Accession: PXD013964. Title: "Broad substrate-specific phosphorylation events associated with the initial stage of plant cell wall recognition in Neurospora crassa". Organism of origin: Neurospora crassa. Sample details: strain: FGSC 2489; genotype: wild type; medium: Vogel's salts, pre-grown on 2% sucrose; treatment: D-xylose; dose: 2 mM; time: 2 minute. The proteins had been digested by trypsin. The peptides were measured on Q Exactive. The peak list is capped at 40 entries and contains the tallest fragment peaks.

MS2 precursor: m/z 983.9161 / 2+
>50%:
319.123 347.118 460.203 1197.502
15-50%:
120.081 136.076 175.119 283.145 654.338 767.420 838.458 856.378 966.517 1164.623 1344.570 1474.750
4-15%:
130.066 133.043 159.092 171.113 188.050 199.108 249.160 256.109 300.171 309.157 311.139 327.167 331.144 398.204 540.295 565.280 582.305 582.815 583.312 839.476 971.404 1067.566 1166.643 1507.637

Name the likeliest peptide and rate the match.
  C[Carbamidomethyl]WLYFPEDNC[Carbamidomethyl]PFYR	99%

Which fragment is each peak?
319.123 a2; 347.118 b2; 460.203 b3; 1197.502 y9; 136.076 Y immonium; 283.145 internal YF-CO; 856.378 y6; 120.081 F immonium; 175.119 y1; 1344.570 y10; 582.305 y4; 311.139 internal YF; 1507.637 y11; 133.043 a1; 971.404 y7; 159.092 W immonium; 300.171 internal WL; 565.280 y4-NH3

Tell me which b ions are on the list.
b2 and b3.

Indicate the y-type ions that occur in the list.
y1, y4, y6, y7, y9, y10 and y11.

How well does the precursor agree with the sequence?
The error is -0.1 ppm, given a calculated m/z of 983.9162.